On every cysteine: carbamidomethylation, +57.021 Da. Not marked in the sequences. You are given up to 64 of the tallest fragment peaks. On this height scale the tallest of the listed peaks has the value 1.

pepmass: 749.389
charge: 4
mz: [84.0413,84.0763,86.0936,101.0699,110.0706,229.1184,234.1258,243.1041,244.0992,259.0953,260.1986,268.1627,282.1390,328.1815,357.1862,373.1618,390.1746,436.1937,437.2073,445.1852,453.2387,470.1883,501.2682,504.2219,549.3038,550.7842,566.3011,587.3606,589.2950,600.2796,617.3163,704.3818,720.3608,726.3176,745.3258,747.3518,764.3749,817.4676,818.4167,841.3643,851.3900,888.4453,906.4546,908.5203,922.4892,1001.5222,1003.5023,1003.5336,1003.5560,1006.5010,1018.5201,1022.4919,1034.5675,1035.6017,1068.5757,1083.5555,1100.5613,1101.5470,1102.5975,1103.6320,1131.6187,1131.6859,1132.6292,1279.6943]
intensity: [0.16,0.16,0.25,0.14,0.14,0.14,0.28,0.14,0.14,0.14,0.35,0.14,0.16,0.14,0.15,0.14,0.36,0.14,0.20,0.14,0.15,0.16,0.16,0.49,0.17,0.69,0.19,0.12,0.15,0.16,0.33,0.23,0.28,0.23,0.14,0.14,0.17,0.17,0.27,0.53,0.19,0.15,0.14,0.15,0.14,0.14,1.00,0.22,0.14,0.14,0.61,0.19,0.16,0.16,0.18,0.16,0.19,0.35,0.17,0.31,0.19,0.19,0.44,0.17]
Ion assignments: 86.0936 imm. L/I | 110.0706 imm. H | 234.1258 a2 | 260.1986 y2 | 390.1746 b3 | 504.2219 b4 | 550.7842 y10 2+ | 600.2796 b5-NH3 | 617.3163 b5 | 720.3608 y6 | 747.3518 b6-NH3 | 764.3749 b6 | 888.4453 y8-H2O | 906.4546 y8 | 1003.5023 y9 | 1100.5613 y10
Match: NFQNIFPPSATLHLSNIPPSVSEEDLK - probable
Mods: none
Formula: C135H208N34O43
Calculated mass: 2993.5135 Da
Share of listed intensity explained: 36%
Backbone bonds with an ion: 9 of 26
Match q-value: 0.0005
Organism: Homo sapiens
Neutral mass: 2993.527 Da

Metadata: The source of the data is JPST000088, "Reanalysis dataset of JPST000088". The material is from Homo sapiens. Proteins were subjected to digestion with trypsin. Mass spectrometer used: TripleTOF 5600.